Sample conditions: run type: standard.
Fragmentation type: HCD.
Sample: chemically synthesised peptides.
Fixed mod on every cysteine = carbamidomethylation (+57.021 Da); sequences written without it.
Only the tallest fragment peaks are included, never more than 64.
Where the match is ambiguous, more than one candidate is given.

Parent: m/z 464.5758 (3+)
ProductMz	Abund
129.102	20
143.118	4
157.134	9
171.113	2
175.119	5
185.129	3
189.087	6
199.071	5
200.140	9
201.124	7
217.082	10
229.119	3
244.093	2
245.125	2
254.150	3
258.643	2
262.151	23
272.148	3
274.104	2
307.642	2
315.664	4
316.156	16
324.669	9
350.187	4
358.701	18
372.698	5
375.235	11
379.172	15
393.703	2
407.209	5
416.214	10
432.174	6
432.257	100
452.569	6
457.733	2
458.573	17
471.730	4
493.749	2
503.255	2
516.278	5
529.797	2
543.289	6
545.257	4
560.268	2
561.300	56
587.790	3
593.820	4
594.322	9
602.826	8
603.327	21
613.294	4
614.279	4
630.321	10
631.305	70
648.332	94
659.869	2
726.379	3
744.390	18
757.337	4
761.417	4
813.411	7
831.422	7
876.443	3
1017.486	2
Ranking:
#1 AKSTQDLSEGISR	almost certain
Modifications: none
Formula: C56H98N18O23
Mass error: +0.3 ppm
Order taken from the database: A1-K2, S3-Q5
Identified fragments:
175.119	y1
262.151	y2
375.235	y3
432.257	y4
561.300	y5
648.332	y6
324.669	y6++
761.417	y7
876.443	y8
200.140	b2
516.278	b5
258.643	b5++
631.305	b6
316.156	b6++
744.390	b7
372.698	b7++
831.422	b8
416.214	b8++
1017.486	b10
245.125	y2-NH3
543.289	y5-H2O
272.148	y5-H2O++
630.321	y6-H2O
315.664	y6-H2O++
493.749	y9-H2O++
587.790	y11-H2O++
613.294	b6-H2O
614.279	b6-NH3
307.642	b6-NH3++
726.379	b7-H2O
813.411	b8-H2O
407.209	b8-H2O++
471.730	b9-H2O++
458.573	precursor-H2O+++
143.118	internal-GI-CO
171.113	internal-GI
189.087	internal-ST
199.071	internal-SE-H2O
201.124	internal-LS
217.082	internal-SE
229.119	internal-DL
244.093	internal-QD
274.104	internal-SEG
432.174	internal-STQD